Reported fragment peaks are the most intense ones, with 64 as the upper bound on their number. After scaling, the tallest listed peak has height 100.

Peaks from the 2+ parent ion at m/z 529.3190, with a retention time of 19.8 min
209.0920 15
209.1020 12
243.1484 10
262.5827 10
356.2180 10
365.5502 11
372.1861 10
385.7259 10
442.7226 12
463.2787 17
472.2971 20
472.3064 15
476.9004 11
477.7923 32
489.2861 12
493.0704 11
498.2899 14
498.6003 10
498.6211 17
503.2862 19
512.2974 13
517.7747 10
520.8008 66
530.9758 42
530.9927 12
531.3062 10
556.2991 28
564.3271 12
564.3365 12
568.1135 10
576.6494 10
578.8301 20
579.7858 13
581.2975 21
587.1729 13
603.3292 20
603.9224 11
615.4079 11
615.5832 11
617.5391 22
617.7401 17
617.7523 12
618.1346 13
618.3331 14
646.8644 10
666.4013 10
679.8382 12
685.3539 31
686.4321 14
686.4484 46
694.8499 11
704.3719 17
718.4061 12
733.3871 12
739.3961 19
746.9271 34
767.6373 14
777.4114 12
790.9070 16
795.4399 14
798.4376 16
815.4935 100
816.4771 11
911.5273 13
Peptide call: NKEALELLK, probability 99%
PTMs: none | Calculated monoisotopic mass: 1056.6179 Da | Precursor mass error: +5.2 ppm | Explained intensity: 32% | Bonds covered: 8 of 8 | Species: Mus musculus | Neutral mass: 1056.623 Da | Stretches of unproven order: none
Fragment assignments:
  615.4079 y5
  686.4484 y6
  815.4935 y7
  472.2971 y8++
  243.1484 b2
  372.1861 b3
  556.2991 b5
  685.3539 b6
  798.4376 b7
  911.5273 b8
  520.8008 precursor-NH3++
  356.2180 LEL internal

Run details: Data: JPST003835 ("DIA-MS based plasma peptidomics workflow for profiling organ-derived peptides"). Sample from Mus musculus. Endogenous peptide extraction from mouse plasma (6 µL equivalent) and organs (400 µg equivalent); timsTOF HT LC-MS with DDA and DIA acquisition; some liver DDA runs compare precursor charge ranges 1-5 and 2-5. The sample: material: liver; extract: endogenous peptide extract. Was there a digestion step? No, the peptides were measured without protease treatment. Spectra were acquired on timsTOF HT.